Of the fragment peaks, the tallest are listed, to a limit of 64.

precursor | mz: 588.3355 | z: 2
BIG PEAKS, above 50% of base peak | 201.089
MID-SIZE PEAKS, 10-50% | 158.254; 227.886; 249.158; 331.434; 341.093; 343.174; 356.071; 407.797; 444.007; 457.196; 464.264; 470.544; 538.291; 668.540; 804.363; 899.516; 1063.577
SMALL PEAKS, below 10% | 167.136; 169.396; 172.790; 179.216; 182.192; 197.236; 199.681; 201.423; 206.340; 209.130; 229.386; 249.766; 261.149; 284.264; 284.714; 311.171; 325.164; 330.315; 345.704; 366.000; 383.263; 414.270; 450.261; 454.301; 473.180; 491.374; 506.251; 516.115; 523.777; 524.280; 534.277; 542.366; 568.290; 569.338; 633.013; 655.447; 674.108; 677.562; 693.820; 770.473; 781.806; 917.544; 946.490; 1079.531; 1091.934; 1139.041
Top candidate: YLEDLKPVAK
Estimated probability: 0.90
Calculated mass: 1174.6598 Da
Error: -2.8 ppm
Matched intensity: 11%
Backbone bonds with an ion: 5 of 9
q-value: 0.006
Protein match: Protein disulfide-isomerase (PDI, Q9GPH2)
Protein positions: 269-278
Species: Bombyx mori
Neutral mass: 1174.656 Da
Peak assignments: 414.27: y(4), 542.37: y(5), 655.45: y(6), 770.47: y(7), 899.52: y(8), 450.26: y(8) 2+, 249.16: a(2)

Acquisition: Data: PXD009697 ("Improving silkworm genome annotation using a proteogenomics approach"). Source organism: Bombyx mori. Proteogenomic reannotation of the silkworm genome using about 9.8 million mass spectra pooled from earlier proteomics analyses of many silkworm tissues (silk glands, gonads, head, brain, endocrine glands, hemolymph, fat body, embryo) of domestic silkworm and posterior silk gland of wild silkworm. Spectra were searched to find new genes, splice variants and corrected gene models. Proteins extracted, separated by SDS-PAGE, in-gel digested; peptides analysed by shotgun nanoflow LC-MS/MS on an Ettan MDLC system coupled to an LTQ-Orbitrap. Digestion: trypsin. Spectrometer: LTQ Orbitrap.